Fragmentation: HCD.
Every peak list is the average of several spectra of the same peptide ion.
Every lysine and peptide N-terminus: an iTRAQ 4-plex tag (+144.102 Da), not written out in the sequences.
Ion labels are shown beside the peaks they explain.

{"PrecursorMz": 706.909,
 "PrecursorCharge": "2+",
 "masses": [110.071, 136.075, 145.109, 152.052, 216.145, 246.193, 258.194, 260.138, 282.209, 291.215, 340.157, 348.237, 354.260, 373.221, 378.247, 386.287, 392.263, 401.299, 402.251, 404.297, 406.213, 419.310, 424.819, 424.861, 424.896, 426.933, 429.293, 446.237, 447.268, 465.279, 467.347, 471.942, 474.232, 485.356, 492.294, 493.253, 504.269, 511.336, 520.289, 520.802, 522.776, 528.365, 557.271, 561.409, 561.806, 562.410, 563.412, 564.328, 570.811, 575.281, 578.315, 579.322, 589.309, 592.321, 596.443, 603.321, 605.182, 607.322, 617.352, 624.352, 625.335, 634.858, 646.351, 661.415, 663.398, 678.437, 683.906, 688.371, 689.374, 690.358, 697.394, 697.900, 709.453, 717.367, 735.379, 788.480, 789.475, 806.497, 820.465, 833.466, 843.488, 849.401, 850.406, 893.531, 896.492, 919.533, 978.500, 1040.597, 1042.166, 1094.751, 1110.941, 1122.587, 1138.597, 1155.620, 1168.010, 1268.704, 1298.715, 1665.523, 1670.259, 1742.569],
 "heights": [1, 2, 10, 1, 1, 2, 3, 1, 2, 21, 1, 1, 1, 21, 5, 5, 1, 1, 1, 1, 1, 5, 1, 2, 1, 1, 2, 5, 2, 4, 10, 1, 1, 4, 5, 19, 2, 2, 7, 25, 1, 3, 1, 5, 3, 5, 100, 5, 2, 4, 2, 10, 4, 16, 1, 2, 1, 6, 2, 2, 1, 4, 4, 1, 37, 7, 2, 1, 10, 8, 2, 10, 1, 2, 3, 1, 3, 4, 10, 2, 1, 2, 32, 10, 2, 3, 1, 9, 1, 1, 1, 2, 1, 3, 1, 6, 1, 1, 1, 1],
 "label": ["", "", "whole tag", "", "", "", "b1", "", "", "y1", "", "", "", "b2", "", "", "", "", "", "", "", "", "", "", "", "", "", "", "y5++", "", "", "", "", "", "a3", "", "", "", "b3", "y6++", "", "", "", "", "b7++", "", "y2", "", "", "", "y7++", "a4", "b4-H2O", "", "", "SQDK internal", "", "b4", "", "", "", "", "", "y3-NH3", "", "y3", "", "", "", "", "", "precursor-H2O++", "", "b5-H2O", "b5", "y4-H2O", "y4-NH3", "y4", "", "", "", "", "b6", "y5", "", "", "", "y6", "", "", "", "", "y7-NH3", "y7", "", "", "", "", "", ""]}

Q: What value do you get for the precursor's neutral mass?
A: Subtract 1.00728 from the m/z and multiply the result by 2: 1411.803 Da.

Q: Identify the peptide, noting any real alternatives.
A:
  LDFSQDKK [confident]

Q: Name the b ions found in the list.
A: b1, b2, b3, b4, b5, b6 and b7.

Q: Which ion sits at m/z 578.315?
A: The m/z 578.315 peak is y7++, meaning the last 7 residues (DFSQDKK), charge 2+.